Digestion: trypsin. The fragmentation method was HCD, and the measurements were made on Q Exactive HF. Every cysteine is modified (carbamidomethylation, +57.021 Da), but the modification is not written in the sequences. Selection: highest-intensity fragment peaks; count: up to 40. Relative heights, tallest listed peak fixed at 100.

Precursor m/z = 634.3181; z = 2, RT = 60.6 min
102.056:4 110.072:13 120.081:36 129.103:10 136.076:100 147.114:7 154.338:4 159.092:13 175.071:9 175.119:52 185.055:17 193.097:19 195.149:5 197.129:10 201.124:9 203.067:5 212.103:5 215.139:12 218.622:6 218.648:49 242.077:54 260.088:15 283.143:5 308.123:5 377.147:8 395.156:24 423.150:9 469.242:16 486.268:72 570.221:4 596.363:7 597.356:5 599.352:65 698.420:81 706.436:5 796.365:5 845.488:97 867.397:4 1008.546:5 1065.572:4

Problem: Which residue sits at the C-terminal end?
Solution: Arginine (R)

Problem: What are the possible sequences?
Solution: {"DSGYFVLPVDR": 0.99}

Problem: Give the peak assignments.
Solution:
120.081: imm(F)
136.076: imm(Y)
175.071: a2
175.119: y1
185.055: b2-H2O
197.129: int PV
203.067: b2
242.077: b3-H2O
260.088: b3
308.123: int SGY
395.156: a4
423.150: b4
469.242: y4-NH3
486.268: y4
570.221: b5
599.352: y5
698.420: y6
845.488: y7
1008.546: y8
1065.572: y9

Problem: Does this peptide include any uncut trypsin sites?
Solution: No, none.